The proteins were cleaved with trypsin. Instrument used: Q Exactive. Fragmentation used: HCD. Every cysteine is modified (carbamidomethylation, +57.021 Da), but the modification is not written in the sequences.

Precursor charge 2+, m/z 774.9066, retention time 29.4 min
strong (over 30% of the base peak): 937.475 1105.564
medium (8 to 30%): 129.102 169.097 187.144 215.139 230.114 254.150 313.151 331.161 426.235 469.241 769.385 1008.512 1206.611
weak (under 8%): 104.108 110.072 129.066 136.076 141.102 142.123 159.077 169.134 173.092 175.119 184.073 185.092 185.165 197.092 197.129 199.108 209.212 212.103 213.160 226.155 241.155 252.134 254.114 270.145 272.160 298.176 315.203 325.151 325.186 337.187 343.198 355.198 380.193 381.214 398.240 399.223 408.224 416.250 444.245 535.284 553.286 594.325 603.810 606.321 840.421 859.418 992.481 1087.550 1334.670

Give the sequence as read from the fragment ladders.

The precursor, m/z 774.9066 with charge state 2+, has neutral mass 1547.799 Da.

Beginning at water plus a proton (19.018), read the y ions from the C-terminus:
y1 175.119: +156.101 = R
y(n) 535.284: +360.165 = a stretch that the mass alone does not identify
y(n) 606.321: +71.037 = A
y(n) 769.385: +163.064 = Y
y(n) 840.421: +71.036 = A
y(n) 937.475: +97.054 = P
y(n) 1008.512: +71.037 = A
y(n) 1105.564: +97.052 = P
y(n) 1206.611: +101.047 = T
y(n) 1334.670: +128.059 = a mass that would fit Q, or A + G
Subtracting the last y ion from MH+: 214.14 = a mass that would fit L/I + T

Stepping through the b ions from the N-terminus, beginning from a proton (1.007):
b2 215.139: +214.132 = a mass that would fit L/I + T
b3 272.160: +57.021 = G
b4 343.198: +71.038 = A
b5 444.245: +101.047 = T

From these steps alone: <214.132>GATPAPAYA<360.165>R.

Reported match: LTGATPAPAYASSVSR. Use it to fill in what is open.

Gap 214.132 -> LT (214.132)
Gap 360.165 -> SSVS (360.164)
Whole peptide: calculated 1547.794 Da, measured 1547.799.

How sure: near certain, 99%
Matched peaks: 1105.56: y11, 937.48: y9, 469.24: y9^2+, 230.11: int TGA, 254.15: b3-H2O, 215.14: b2, 169.10: int PA, 426.24: b5-H2O, 187.14: a2, 1206.61: y12, 331.16: int TGAT, 1008.51: y10, 769.39: y7, 315.20: a4, 141.10: int PA-CO, 606.32: y6, 343.20: b4, 272.16: b3, 212.10: int TGA-H2O, 1334.67: y14, 444.25: b5, 197.13: b2-H2O, 416.25: a5, 175.12: y1, 337.19: int PAPA, 159.08: int TG, 535.28: y5, 553.29: y11^2+, 594.33: b7-H2O, 603.81: y12^2+, 840.42: y8, 173.09: int AT, 270.15: int ATP, 325.19: b4-H2O, 199.11: int TP, 252.13: int ATP-H2O, 1087.55: y11-H2O, 136.08: imm Y, 129.07: int GA